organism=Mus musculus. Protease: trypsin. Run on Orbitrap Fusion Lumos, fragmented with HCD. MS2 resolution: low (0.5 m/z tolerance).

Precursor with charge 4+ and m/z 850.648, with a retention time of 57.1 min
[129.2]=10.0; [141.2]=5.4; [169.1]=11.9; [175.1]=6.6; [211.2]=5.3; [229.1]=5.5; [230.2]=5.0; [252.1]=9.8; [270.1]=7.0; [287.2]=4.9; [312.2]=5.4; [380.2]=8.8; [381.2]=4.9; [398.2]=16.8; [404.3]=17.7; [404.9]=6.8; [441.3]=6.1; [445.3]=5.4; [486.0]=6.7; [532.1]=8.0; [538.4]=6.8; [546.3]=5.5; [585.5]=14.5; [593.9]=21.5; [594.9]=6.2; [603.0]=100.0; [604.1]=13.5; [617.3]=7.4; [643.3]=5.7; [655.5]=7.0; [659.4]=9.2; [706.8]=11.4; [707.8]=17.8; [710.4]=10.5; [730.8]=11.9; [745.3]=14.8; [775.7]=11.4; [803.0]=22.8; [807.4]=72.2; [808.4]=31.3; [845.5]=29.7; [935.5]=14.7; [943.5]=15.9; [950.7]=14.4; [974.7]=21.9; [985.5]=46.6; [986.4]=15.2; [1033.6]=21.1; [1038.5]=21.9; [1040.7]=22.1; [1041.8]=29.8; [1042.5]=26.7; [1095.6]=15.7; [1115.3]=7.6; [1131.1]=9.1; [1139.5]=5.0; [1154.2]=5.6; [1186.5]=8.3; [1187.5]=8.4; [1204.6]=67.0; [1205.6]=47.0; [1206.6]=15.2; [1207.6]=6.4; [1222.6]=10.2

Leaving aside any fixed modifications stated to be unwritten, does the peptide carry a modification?
The answer is no.

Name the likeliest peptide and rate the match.
KASGTTAQSSSSESEDGDEDLIPATQPSTYALR (prob. 99%)

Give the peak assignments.
y(11)^2 603.0; y(7) 807.4; y(11) 1204.6; y(11) isotope 1205.6; b(20)^2 985.5; y(7) isotope 808.4; b(21)^2 1041.8; y(7)^2 404.3; b(8) 745.3; y(8) 935.5; y(6) 710.4; b(13) 1222.6; y(12)^2 659.4; y(11)-NH3 1187.5; y(11)-H2O 1186.5; b(7) 617.3; b(14)^2 655.5; y(1) 175.1; y(21)^2 1154.2; b(6) 546.3; b(5) 445.3; y(5)^2 312.2; b(3) 287.2

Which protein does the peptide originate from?
Treacle protein (Tcof1, O08784), residues 872 to 904.